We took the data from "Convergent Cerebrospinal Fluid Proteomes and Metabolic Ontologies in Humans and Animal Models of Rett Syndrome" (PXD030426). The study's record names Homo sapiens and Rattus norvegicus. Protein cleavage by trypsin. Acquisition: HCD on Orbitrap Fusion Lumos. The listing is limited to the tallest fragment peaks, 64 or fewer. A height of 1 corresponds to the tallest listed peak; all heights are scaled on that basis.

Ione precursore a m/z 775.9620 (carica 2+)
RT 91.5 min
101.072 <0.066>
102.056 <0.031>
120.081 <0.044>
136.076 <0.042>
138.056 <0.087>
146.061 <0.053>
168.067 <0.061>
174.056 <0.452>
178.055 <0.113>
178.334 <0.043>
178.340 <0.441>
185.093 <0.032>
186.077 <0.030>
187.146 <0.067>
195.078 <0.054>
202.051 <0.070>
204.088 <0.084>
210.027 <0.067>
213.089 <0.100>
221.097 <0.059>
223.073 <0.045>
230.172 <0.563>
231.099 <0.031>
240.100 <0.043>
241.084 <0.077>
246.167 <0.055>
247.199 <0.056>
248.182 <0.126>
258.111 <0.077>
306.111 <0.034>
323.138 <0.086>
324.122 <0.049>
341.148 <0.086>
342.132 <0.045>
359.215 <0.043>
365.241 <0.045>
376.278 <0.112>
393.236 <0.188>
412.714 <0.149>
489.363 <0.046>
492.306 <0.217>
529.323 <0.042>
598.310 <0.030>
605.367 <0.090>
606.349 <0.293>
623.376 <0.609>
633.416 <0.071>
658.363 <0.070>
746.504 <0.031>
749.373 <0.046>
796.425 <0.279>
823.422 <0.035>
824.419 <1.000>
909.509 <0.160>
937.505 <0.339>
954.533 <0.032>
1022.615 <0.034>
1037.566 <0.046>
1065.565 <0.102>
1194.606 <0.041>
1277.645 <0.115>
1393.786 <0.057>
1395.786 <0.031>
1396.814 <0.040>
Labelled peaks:
* 102.06 = immonium E
* 120.08 = immonium F
* 230.17 = intact tag
* 365.24 = y5-NH3++
* 376.28 = y1
* 489.36 = y2
* 529.32 = b2
* 633.42 = y4
* 658.36 = b3
* 746.50 = y5
* 1022.62 = y7
Top hit: [TMT6plex]-AK[Succinyl]EFLGSLK[TMT6plex]
Estimated probability: 0.30
Precursor neutral mass: 1549.909 Da